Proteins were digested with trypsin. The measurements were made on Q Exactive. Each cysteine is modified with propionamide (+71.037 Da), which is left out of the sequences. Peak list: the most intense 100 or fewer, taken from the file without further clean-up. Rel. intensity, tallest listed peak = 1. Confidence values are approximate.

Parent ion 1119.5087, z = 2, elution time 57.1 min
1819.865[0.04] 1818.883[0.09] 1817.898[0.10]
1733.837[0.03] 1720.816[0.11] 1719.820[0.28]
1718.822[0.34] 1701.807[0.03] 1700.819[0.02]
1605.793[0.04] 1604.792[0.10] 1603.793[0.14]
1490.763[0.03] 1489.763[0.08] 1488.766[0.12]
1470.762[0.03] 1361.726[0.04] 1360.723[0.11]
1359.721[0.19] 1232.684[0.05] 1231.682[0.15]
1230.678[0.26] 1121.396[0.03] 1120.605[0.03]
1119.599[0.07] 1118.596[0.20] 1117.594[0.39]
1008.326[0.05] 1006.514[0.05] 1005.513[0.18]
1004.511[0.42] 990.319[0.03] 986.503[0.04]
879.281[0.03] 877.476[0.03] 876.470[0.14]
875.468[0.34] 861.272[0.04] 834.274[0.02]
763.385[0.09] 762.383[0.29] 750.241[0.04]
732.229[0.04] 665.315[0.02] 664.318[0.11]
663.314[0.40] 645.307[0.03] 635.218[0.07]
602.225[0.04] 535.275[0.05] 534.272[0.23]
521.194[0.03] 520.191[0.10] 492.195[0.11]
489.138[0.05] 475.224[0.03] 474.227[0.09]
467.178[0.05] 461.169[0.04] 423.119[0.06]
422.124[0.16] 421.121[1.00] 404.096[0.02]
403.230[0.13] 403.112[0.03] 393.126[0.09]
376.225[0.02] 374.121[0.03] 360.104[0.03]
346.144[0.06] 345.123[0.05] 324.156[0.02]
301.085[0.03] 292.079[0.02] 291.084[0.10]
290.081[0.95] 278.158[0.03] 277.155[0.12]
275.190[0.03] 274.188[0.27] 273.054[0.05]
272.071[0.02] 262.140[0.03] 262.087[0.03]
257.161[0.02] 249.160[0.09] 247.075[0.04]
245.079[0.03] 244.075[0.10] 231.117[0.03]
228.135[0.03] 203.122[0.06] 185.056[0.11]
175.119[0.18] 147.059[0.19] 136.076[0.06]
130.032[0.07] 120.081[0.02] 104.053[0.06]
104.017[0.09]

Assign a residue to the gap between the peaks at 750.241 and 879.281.
Subtraction gives 129.040, which matches the residue mass of glutamate (E) (129.043).

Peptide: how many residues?
Length: 18 residues.

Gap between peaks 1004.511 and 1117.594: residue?
The gap equals 113.083 and corresponds to leucine or isoleucine (L/I), which has a residue mass of 113.084.

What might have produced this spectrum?
CDMVDDEELLELVEMEVR (prob. 99%)

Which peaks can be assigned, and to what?
175.119  y1
274.188  y2
403.230  y3
534.272  y4
663.314  y5
762.383  y6
875.468  y7
1004.511  y8
1117.594  y9
1230.678  y10
1359.721  y11
1488.766  y12
1603.793  y13
1718.822  y14
1817.898  y15
290.081  b2
421.121  b3
520.191  b4
635.218  b5
750.241  b6
879.281  b7
1008.326  b8
257.161  y2-NH3
645.307  y5-H2O
986.503  y8-H2O
1470.762  y12-H2O
1700.819  y14-H2O
272.071  b2-H2O
403.112  b3-H2O
732.229  b6-H2O
861.272  b7-H2O
990.319  b8-H2O
147.059  a1
262.087  a2
393.126  a3
492.195  a4
203.122  int MV-CO
231.117  int MV
245.079  int DE
247.075  int DM
346.144  int DMV
360.104  int DDE
374.121  int DEE
461.169  int DMVD
104.053  Imm-M
275.190  y2 13C
291.084  b2 13C
422.124  b3 13C
521.194  b4 13C
535.275  y4 13C
664.318  y5 13C
665.315  y5 13C2
763.385  y6 13C
876.470  y7 13C
877.476  y7 13C2
1005.513  y8 13C
1006.514  y8 13C2
1118.596  y9 13C
1119.599  y9 13C2
1120.605  y9 13C3
1231.682  y10 13C
1232.684  y10 13C2
1360.723  y11 13C
1361.726  y11 13C2
1489.763  y12 13C
1490.763  y12 13C2
1604.792  y13 13C
1605.793  y13 13C2
1719.820  y14 13C
1720.816  y14 13C2

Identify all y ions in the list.
y1, y2, y3, y4, y5, y6, y7, y8, y9, y10, y11, y12, y13, y14 and y15.

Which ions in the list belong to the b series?
b2, b3, b4, b5, b6, b7 and b8.

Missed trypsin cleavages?
None were missed.